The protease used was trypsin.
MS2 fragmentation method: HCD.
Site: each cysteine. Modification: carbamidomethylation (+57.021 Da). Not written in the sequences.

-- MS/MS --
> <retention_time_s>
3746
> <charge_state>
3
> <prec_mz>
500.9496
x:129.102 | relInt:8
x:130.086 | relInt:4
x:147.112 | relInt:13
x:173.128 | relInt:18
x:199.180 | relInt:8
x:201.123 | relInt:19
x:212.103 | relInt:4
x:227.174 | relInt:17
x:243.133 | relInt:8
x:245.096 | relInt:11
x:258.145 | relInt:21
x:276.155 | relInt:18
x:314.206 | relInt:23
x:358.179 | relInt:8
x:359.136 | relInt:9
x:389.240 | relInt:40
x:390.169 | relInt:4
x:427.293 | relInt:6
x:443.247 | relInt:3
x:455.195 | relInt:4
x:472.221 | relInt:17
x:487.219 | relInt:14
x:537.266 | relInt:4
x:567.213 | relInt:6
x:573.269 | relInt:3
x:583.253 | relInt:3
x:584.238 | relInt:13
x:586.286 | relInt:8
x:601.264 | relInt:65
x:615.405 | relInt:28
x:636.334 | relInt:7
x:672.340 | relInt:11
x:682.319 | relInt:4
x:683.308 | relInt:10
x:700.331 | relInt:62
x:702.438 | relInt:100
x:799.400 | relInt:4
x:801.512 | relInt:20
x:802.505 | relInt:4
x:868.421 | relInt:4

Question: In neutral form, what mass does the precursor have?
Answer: Evaluating 3 × (m/z − 1.00728) gives 1499.827 Da.

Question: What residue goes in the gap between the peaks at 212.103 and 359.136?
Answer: Gap of 147.033 observed, consistent with residue mass 147.035 for methionine (M) with oxidation.

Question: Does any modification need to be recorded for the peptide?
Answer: Yes, it has oxidation on M3.

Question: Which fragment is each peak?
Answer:
ion	m/z
y1-H2O	129.10
y1-NH3	130.09
y1	147.11
int SL-CO	173.13
int LL-CO	199.18
int SL	201.12
b2	212.10
int LL	227.17
int LE	243.13
int PM[Oxidation]	245.10
y2-H2O	258.15
y2	276.16
int SLL	314.21
int PM[Oxidation]L	358.18
b3	359.14
y3	389.24
int M[Oxidation]LE	390.17
int SLLL	427.29
b4-NH3	455.20
b4	472.22
int PM[Oxidation]LE	487.22
b5-CH4SO	537.27
a5	573.27
b5-H2O	583.25
b5-NH3	584.24
int PM[Oxidation]LEV	586.29
b5	601.26
y5	615.41
b6-CH4SO	636.33
a6	672.34
b6-H2O	682.32
b6-NH3	683.31
b6	700.33
y6	702.44
b7	799.40
y7	801.51
b8-H2O	868.42

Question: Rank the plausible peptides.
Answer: NPM[Oxidation]LEVVSLLLEK
Match confidence: high

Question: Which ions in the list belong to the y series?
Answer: y1, y2, y3, y5, y6 and y7.